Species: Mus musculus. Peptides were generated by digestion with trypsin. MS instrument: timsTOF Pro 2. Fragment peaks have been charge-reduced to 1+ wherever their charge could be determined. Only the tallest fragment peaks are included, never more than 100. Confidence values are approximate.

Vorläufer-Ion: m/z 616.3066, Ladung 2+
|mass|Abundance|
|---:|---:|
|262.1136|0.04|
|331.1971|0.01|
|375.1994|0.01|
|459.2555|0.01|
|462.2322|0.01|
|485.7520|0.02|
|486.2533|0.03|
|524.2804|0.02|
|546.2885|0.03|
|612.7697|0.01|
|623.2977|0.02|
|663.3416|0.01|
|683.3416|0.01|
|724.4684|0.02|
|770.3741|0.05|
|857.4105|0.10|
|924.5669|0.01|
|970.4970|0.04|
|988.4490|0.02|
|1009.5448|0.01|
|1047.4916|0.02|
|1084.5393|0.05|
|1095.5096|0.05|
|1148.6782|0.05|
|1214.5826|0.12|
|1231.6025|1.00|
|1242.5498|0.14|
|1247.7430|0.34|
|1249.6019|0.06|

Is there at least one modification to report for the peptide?
The answer is no.

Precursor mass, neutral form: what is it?
That works out to 1230.599 Da: (m/z − 1.00728) × 2.

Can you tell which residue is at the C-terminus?
K, that is, lysine.

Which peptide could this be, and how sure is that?
FNLSSHSQSPK, 99%

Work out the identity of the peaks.
precursor+ 1231.6025, y(8)+ 857.4105, y(7)+ 770.3741, y(10)+ 1084.5393, b(2)+ 262.1136, y(9)+ 970.4970, y(5)+ 546.2885, y(9)++ 485.7520, b(9)+ 988.4490, y(3)+ 331.1971, y(4)+ 459.2555, b(3)+ 375.1994, y(6)+ 683.3416, b(4)+ 462.2322

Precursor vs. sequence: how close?
Taking 616.3069 as the calculated m/z, the error equals -0.5 ppm.

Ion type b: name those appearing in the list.
b2, b3, b4 and b9.

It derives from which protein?
Anaphase-promoting complex subunit 1 (Anapc1, P53995), residues 369 to 379.